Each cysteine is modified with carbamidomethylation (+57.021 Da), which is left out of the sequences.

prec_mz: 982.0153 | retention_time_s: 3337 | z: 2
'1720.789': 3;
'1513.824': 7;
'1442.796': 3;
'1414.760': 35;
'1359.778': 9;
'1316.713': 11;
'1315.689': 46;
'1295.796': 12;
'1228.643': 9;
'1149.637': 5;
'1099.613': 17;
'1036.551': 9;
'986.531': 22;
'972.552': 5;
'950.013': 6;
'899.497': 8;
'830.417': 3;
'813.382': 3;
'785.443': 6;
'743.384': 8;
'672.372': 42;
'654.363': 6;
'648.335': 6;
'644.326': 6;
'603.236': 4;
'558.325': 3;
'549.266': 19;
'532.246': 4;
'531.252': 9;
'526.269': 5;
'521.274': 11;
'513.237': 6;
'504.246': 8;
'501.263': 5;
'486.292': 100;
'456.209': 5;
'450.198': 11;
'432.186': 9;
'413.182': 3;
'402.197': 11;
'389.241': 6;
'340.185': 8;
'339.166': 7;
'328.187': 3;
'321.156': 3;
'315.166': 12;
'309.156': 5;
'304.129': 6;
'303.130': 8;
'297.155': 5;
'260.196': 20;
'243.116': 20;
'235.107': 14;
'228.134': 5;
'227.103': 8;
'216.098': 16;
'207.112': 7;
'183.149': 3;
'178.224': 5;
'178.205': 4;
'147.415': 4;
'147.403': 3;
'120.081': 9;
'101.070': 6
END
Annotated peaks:
260.196	y_2 +LK
389.241	y_3 +E
486.292	y_4 +P
672.372	y_5 +W
899.497	y_7 +NI
986.531	y_8 +S
1099.613	y_9 +L
1315.689	y_11 +SE
1414.760	y_12 +V
1513.824	y_13 +V
235.107	b_2 +FS
450.198	b_4 +SQ
549.266	b_5 +V
648.335	b_6 +V
654.363	y_5-H2O
304.129	b_3-H2O
432.186	b_4-H2O
531.252	b_5-H2O
207.112	a_2
521.274	a_5
216.098	internal-SQ
227.103	internal-PE
228.134	internal-QV
297.155	internal-SQV-H2O
303.130	internal-SSQ
315.166	internal-SQV
340.185	internal-PEL
402.197	internal-SSQV
413.182	internal-WPE
526.269	internal-IWPE
101.070	Q immonium
120.081	F immonium
532.246	b_5-H2O iso1
1316.713	y_11 iso1
Proposed sequence: FSSQVVSELSNIWPELK
ID confidence: 0.99
Precursor error: +3.2 ppm | Intensity explained: 74% | Cleavages seen: 11 of 16 | Precursor neutral mass: 1962.016 Da | Order not shown by the fragments: F1-S2, S3-Q4, S7-E8, N11-I12, L16-K17

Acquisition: Sample conditions: run type: standard; material: synthetic tryptic peptide pool. Instrument = Orbitrap Fusion ETD; fragmentation = HCD. Sample: chemically synthesised peptides.